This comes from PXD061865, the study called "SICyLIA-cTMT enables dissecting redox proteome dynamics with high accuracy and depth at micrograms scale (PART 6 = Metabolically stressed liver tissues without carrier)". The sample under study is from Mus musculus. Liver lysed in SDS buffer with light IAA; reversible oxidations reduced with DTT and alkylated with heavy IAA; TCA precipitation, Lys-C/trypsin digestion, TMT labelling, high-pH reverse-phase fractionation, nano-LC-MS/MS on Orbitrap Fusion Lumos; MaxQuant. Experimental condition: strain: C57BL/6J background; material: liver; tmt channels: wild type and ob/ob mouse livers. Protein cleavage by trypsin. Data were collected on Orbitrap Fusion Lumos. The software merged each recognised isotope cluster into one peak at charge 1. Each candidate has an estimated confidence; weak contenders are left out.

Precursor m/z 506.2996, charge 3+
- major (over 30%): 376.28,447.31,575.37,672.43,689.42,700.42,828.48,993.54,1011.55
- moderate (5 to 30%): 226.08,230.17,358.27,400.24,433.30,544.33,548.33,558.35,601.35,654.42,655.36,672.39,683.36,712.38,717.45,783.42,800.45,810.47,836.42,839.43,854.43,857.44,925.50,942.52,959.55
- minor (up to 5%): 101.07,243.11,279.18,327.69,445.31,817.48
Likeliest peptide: (tmt)-KGEGVQNQAK(tmt) [highly likely] / K(tmt)GEGVQNQAK(tmt) [less likely]
These differ only in where the modification sits.
Calculated mass: 1515.8775 Da; Share of listed intensity explained: 69%; Protein match: Ribosome-binding protein 1 (Rrbp1, Q99PL5)
Identified fragments, taking the likeliest candidate: y1 at 376.28, y2 at 447.31, y3 at 575.37, y4 at 689.42, y5 at 817.48, b1 at 358.27, b3 at 544.33, b4 at 601.35, b5 at 700.42, b6 at 828.48, b7 at 942.52, y3-NH3 at 558.35, y4-NH3 at 672.39, y5-NH3 at 800.45, b6-H2O at 810.47, b7-NH3 at 925.50, a5 at 672.43, QN internal at 243.11, immonium Q at 101.07, intact tag at 230.17